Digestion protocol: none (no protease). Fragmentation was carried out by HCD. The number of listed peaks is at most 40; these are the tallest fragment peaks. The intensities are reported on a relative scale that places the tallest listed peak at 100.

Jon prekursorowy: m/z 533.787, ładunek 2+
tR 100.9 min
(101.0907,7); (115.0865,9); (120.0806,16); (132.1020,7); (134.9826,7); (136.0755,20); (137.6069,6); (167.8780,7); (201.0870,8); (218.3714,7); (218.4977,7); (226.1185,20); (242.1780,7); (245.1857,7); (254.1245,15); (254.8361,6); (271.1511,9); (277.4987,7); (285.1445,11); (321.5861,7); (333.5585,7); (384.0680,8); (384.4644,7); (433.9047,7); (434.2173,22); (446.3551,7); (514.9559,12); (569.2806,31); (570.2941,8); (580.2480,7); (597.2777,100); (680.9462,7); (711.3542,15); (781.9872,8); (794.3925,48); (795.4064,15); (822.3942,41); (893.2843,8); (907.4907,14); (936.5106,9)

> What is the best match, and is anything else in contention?
NRYYPQIL
Assignment confidence: confident

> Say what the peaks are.
132.10 y1; 136.08 imm(Y); 245.19 y2; 254.12 b2-17; 271.15 b2; 434.22 b3; 569.28 a4; 580.25 b4-17; 597.28 b4; 794.39 a6; 822.39 b6

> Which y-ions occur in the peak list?
y1 and y2.

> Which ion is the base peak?
That peak, m/z 597.2777, is b4: the first 4 residues (NRYY), charge 1+.